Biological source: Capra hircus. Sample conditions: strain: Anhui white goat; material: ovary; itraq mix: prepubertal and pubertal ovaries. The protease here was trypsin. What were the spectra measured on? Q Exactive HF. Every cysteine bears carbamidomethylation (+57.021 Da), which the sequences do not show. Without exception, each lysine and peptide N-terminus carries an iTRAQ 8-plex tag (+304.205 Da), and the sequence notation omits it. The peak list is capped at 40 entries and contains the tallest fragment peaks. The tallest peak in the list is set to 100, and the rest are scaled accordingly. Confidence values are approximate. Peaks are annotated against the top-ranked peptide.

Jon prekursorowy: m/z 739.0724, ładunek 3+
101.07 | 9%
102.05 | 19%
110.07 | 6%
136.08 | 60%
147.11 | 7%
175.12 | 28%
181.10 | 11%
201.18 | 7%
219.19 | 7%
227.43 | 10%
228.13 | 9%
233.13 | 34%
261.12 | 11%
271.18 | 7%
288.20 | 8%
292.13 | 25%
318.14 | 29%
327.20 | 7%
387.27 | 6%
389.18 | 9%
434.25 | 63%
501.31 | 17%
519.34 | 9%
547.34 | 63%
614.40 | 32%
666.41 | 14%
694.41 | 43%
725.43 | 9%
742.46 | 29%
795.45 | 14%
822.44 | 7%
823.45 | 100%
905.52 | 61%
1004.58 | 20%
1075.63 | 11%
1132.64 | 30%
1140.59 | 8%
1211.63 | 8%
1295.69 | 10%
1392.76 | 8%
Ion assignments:
ion	m/z
y1 +R	175.12
y2 +L	288.20
y3 +V	387.27
y4 +N	501.31
y5 +I	614.40
y6 +Q	742.46
y7 +Y	905.52
y8 +V	1004.58
y9 +A	1075.63
y10 +G	1132.64
y11 +Y	1295.69
y12 +P	1392.76
b1 +E	434.25
b2 +L	547.34
b3 +F	694.41
b4 +E	823.45
b7 +PYG	1140.59
b8 +A	1211.63
y2-NH3	271.18
y6-NH3	725.43
a2	519.34
a3	666.41
a4	795.45
IN internal	228.13
PY-CO internal	233.13
PY internal	261.12
YQ internal	292.13
PYG internal	318.14
INV internal	327.20
PYGA internal	389.18
imm. Q	101.07
imm. E	102.05
imm. Y	136.08
Potential peptides:
1. ELFEPYGAVYQINVLR - 99%
PTMs: only the fixed ones; Formula: C97[13C]7H159N24[15N]O28; Calculated monoisotopic mass: 2214.1992 Da; Explained intensity: 94%; Backbone bonds with an ion: 15 of 15; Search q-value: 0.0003; Measured neutral mass: 2214.195 Da; Order not shown by the fragments: none